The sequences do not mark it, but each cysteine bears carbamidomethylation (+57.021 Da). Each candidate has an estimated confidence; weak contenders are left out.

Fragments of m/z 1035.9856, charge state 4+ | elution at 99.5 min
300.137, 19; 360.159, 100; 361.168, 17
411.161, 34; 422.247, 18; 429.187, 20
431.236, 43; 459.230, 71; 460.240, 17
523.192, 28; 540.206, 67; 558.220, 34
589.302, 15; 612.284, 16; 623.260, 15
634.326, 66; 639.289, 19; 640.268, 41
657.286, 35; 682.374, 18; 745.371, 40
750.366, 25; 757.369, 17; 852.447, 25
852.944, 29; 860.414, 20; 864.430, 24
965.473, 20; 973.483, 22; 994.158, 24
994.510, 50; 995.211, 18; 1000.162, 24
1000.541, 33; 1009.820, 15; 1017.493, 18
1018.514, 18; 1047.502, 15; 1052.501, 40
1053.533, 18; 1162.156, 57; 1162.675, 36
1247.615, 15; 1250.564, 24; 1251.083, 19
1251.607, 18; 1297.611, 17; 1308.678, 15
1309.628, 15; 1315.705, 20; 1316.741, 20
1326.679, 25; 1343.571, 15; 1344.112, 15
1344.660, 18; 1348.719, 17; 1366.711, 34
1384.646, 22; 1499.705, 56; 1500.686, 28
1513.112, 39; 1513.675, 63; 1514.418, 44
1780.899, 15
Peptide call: EGNQEVPFDVPELWYEDEKHSLN(+0.98)SSSASTTEPDFQK, fair, 65%; EGNQEVPFDVPELWYEDEKHSLNSSSASTTEPDFQK at M+1, speculative, 15%; another sequence or form, speculative, 20%
Neutral mass: 4139.913 Da
Assigned peaks (top candidate):
300.137: int. GNQ
360.159: int. PFD
422.247: y3
429.187: b4
459.230: int. VPFD
540.206: b5-H2O
558.220: b5
634.326: y5
639.289: b6-H2O
640.268: b6-NH3
657.286: b6
745.371: y6-H2O
864.430: y7
965.473: y8
1047.502: y19 2+
1052.501: y9
1251.083: y22 2+
1297.611: y12
1344.112: y23 2+
1384.646: y13
1500.686: b26-H2O 2+

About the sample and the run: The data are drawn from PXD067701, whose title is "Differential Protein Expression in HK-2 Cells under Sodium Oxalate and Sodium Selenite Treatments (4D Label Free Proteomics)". The sample was prepared from Homo sapiens. The sample was digested using trypsin. For these measurements the instrument was Q Exactive and fragmentation was done by HCD.